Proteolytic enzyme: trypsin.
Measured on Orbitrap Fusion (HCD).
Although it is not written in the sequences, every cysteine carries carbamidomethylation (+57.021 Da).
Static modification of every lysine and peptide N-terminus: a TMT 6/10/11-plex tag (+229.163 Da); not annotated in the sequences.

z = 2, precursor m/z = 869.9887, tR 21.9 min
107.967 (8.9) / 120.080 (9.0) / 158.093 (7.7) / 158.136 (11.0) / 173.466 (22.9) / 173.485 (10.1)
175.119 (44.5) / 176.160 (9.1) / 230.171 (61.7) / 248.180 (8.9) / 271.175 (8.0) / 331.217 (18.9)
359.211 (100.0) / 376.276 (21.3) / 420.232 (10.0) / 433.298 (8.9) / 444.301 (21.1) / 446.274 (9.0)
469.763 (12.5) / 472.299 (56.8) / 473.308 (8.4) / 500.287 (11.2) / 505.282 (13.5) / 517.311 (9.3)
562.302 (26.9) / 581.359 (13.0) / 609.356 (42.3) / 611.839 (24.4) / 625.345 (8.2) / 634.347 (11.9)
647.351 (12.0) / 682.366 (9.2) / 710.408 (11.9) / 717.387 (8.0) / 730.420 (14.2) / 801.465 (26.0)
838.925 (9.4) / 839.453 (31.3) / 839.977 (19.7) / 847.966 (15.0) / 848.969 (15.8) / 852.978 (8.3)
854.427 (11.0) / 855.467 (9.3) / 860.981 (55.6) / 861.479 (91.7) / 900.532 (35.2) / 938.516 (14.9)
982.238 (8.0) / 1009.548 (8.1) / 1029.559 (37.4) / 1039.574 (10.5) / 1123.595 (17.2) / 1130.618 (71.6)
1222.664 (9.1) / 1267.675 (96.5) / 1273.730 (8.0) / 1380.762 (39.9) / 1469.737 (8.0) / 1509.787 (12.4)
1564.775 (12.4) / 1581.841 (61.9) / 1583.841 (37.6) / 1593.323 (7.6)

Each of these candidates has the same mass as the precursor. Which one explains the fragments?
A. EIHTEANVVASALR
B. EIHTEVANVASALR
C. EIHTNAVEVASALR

B. For the b and y ions, the match counts are 19 for A, 24 for B and 17 for C.

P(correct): 0.99
What each peak is: 175.119 (y1), 446.274 (y4), 517.311 (y5), 730.420 (y7), 801.465 (y8), 900.532 (y9), 1029.559 (y10), 1130.618 (y11), 1267.675 (y12), 634.347 (y12++), 1380.762 (y13), 359.211 (b1), 472.299 (b2), 609.356 (b3), 710.408 (b4), 839.453 (b5), 938.516 (b6), 1009.548 (b7), 505.282 (b7++), 1123.595 (b8), 562.302 (b8++), 1222.664 (b9), 611.839 (b9++), 647.351 (b10++), 158.093 (y1-NH3), 271.175 (y2-NH3), 500.287 (y5-NH3), 625.345 (y12-H2O++), 682.366 (b11-NH3++), 717.387 (b12-H2O++), 331.217 (a1), 444.301 (a2), 581.359 (a3), 860.981 (precursor-H2O++), 861.479 (precursor-NH3++), 230.171 (tag ion)